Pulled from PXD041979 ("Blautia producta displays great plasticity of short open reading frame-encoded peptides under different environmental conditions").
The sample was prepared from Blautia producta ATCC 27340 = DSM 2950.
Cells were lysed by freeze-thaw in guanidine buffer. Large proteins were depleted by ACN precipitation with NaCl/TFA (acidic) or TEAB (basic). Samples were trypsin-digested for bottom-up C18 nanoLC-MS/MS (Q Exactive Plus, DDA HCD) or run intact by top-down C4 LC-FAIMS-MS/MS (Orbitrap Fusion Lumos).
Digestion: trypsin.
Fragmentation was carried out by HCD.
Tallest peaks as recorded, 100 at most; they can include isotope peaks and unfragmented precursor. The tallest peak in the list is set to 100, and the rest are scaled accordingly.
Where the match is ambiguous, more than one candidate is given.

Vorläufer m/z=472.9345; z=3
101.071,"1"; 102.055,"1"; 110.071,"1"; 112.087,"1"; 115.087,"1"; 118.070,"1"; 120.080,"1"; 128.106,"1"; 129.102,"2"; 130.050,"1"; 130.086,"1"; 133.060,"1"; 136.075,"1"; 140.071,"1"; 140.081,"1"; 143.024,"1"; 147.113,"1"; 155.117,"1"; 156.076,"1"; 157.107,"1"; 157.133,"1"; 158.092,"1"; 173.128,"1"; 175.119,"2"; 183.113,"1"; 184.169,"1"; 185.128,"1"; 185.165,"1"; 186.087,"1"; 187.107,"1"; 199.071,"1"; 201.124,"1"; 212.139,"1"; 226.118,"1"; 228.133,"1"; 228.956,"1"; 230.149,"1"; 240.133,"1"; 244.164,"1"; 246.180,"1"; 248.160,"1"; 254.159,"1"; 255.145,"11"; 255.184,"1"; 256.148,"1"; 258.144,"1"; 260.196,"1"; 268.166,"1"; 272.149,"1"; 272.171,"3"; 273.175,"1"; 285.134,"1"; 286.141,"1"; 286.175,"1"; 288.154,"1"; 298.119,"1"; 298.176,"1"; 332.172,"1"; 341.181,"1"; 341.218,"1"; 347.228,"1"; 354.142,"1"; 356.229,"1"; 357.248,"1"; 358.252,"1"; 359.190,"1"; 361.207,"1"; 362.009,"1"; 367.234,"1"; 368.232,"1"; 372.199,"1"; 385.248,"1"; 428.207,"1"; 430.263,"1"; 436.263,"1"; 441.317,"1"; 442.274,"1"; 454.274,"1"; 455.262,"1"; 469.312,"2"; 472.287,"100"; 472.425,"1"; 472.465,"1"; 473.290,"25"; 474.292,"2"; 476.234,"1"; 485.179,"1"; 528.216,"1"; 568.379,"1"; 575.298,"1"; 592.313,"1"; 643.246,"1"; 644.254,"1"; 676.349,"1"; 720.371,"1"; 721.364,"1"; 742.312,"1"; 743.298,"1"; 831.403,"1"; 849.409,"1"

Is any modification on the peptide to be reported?
None to report.

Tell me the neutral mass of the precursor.
The expression (m/z − 1.00728) × 3 evaluates to 1415.782 Da.

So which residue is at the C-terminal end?
That is lysine (K).

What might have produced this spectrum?
KGAVLVEGANMVTK - 99%

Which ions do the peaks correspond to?
147.113: y1; 248.160: y2; 347.228: y3; 592.313: y5; 720.371: y7; 849.409: y8; 356.229: b4; 469.312: b5; 568.379: b6; 129.102: y1-H2O; 130.086: y1-NH3; 230.149: y2-H2O; 831.403: y8-H2O; 240.133: b3-NH3; 120.080: b3-H2O++; 441.317: a5; 102.055: immonium E

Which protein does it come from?
Large ribosomal subunit protein uL24 (rplX, A0ABX6JFQ8), residues 33 to 46.

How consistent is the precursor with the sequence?
Calc. m/z 472.9342, error +0.7 ppm.

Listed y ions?
y1, y2, y3, y5, y7 and y8.